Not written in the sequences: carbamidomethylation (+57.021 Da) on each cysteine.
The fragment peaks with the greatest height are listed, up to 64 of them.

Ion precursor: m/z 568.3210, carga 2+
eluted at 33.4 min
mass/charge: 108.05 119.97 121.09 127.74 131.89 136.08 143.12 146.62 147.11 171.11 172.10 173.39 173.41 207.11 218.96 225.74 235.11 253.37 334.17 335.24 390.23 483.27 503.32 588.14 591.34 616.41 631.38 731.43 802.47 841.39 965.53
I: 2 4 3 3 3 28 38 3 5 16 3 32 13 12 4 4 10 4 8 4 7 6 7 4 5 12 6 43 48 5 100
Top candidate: AVYADLLSGVK
Confidence: 0.99
PTMs: none
Precursor mass error: -0.9 ppm
Intensity explained: 77%
Bonds covered: 7 of 10
Protein match: Phosphoribosylformylglycinamidine cyclo-ligase (purM, A0A0D8FWI1)
Residues: 192-202
Measured neutral mass: 1134.627 Da
Order not shown by the fragments: A1-V2, S8-V10
Matched peaks:
| m/z | ion |
|---|---|
| 965.53 | y9 |
| 802.47 | y8 |
| 731.43 | y7 |
| 143.12 | a2 |
| 136.08 | Imm-Y |
| 171.11 | b2 |
| 616.41 | y6 |
| 207.11 | internal YA-CO |
| 235.11 | internal YA |
| 334.17 | b3 |
| 390.23 | y4 |
| 503.32 | y5 |
| 483.27 | y9^2+ |
| 147.11 | y1 |

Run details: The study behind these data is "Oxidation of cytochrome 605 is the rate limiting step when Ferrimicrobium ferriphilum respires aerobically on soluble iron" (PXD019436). Organism: Ferrimicrobium acidiphilum DSM 19497. Recorded for this sample: run type: fraction series; strain: DSM 19497; material: cells; fraction: basic reverse phase fraction 11. The protease used was trypsin. For these measurements the instrument was Orbitrap Fusion and fragmentation was done by HCD.